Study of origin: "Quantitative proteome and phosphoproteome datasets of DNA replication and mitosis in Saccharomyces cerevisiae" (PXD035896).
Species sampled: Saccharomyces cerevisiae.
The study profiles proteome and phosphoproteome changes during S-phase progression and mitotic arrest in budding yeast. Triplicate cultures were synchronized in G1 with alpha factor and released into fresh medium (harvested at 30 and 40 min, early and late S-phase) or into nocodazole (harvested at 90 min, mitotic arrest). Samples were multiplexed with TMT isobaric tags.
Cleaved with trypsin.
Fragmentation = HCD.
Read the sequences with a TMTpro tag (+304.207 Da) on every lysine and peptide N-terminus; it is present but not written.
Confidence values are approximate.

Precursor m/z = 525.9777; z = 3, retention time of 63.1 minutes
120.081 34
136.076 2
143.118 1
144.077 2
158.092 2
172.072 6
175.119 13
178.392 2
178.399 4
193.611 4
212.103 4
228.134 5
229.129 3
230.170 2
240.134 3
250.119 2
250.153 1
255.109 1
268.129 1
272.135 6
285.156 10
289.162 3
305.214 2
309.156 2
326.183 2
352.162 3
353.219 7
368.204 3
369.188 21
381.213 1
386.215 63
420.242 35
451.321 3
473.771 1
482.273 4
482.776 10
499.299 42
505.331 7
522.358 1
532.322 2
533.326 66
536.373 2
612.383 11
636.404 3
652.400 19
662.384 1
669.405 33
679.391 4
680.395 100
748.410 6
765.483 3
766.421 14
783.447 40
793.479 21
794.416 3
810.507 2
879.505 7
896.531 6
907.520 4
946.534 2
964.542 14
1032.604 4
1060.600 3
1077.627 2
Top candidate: DLFLNGLLPNR - 99%
Modified residues: only the fixed ones
Calculated monoisotopic mass: 1574.9105 Da
Mass error: +0.5 ppm
Bonds covered: 10 of 10
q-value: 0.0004
Source protein: Ribosome biogenesis protein MAK21 (MAK21, Q12176)
Order not fixed by the main ion series: none
Fragment ions: 120.081: imm. F; 144.077: int NG-CO; 158.092: y1-NH3; 172.072: int NG; 175.119: y1; 193.611: y3^2; 212.103: int PN; 228.134: int LN; 250.153: y4^2; 272.135: y2-NH3; 285.156: int LNG; 289.162: y2; 305.214: whole tag; 368.204: y3-H2O; 369.188: y3-NH3; 386.215: y3; 420.242: b1; 482.273: y4-NH3; 499.299: y4; 505.331: a2; 533.326: b2; 612.383: y5; 652.400: a3; 662.384: b3-H2O; 669.405: y6; 680.395: b3; 765.483: a4; 766.421: y7-NH3; 783.447: y7; 793.479: b4; 879.505: y8-NH3; 896.531: y8; 907.520: b5; 946.534: b6-H2O; 964.542: b6; 1060.600: b7-NH3; 1077.627: b7